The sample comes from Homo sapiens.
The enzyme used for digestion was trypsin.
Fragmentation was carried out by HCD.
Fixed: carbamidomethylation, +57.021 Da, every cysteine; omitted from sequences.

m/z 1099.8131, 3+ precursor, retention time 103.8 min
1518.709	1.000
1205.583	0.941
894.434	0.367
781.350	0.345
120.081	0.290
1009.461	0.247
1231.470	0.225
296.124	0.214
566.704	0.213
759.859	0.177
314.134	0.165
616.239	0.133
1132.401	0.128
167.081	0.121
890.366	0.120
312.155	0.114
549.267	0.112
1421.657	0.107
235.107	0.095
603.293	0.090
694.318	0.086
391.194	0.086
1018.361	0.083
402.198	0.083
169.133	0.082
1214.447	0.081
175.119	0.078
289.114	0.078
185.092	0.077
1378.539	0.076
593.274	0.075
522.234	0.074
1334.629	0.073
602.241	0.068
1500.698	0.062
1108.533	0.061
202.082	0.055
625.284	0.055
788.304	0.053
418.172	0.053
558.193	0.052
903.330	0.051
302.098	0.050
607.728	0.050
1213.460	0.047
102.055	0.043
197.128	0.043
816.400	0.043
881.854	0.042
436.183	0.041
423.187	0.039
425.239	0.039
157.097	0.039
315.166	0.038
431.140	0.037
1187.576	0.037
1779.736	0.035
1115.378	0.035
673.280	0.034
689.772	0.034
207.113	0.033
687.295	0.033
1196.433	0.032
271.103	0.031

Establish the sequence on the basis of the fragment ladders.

The precursor is at m/z 1099.8131, its charge is 3+, and its neutral mass is 3296.417 Da.

y fragments, read from the C-terminus, starting with one water and one proton (19.018):
y1 175.119: +156.101 = R
y3 391.194: +216.075 = perhaps D + T, or E + S (order unknown)
y4 522.234: +131.040 = M
y5 593.274: +71.040 = A
y6 694.318: +101.044 = T
y7 781.350: +87.032 = S
y8 894.434: +113.084 = L/I
y9 1009.461: +115.027 = D
y10 1108.533: +99.072 = V
y11 1205.583: +97.050 = P
y12 1334.629: +129.046 = E
y13 1421.657: +87.028 = S
y14 1518.709: +97.052 = P
Going from the last y ion to the whole peptide (MH+): 1778.72 = a gap that this step does not resolve

b series from the N-terminal end, starting value H+ (1.007):
b 302.098: +301.091 = perhaps D + W (order unknown)
b 431.140: +129.042 = E
b 673.280: +242.140 = perhaps E + L/I, or K + N (order unknown)
b 788.304: +115.024 = D
b 903.330: +115.026 = D
b 1018.361: +115.031 = D
b 1132.401: +114.040 = N
b 1231.470: +99.069 = V
b 1378.539: +147.069 = F
b 1779.736: +401.197 = a gap that this step does not resolve

Result: [301.091 Da]E[242.140 Da]DDDNVF[401.197 Da]PSEPVDLSTAM[216.075 Da]R, incomplete where a mass is shown. Each L may be isoleucine.

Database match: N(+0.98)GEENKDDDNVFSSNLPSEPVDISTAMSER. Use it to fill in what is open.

301.091 Da is N(+0.98)GE, whose residues add up to 301.091.
242.140 Da is NK, whose residues add up to 242.138.
401.197 Da is SSNL, whose residues add up to 401.191.
216.075 Da is SE, whose residues add up to 216.075.
Whole peptide: calculated 3296.426 Da, measured 3296.417.

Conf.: 0.99
Peak assignments: immonium E at 102.055, immonium F at 120.081, internal PS-CO at 157.097, internal PS-H2O at 167.081, internal PV-CO at 169.133, y1+ at 175.119, internal PS at 185.092, internal PV at 197.128, internal SN at 202.082, internal FS-CO at 207.113, internal FS at 235.107, internal SSN-H2O at 271.103, internal SSN at 289.114, internal PSE-H2O at 296.124, b3+ at 302.098, internal PVD at 312.155, internal PSE at 314.134, internal SNL at 315.166, y3+ at 391.194, internal SSNL at 402.198, internal PVDI at 425.239, b4+ at 431.140, internal FSSN at 436.183, y4+ at 522.234, b10-NH3++ at 558.193, b10++ at 566.704, y5+ at 593.274, y11++ at 603.293, b11-NH3++ at 607.728, b11++ at 616.239, internal PSEPVD at 625.284, b6+ at 673.280, b12++ at 689.772, y6+ at 694.318, y14++ at 759.859, y7+ at 781.350, b7+ at 788.304, y15++ at 816.400, b16-NH3++ at 881.854, b16++ at 890.366, y8+ at 894.434, b8+ at 903.330, y9+ at 1009.461, b9+ at 1018.361, y10+ at 1108.533, b10-NH3+ at 1115.378, b10+ at 1132.401, y11-H2O+ at 1187.576, y11+ at 1205.583, b11-H2O+ at 1213.460, b11-NH3+ at 1214.447, b11+ at 1231.470, y12+ at 1334.629, b12+ at 1378.539, y13+ at 1421.657, y14-H2O+ at 1500.698, y14+ at 1518.709, b16+ at 1779.736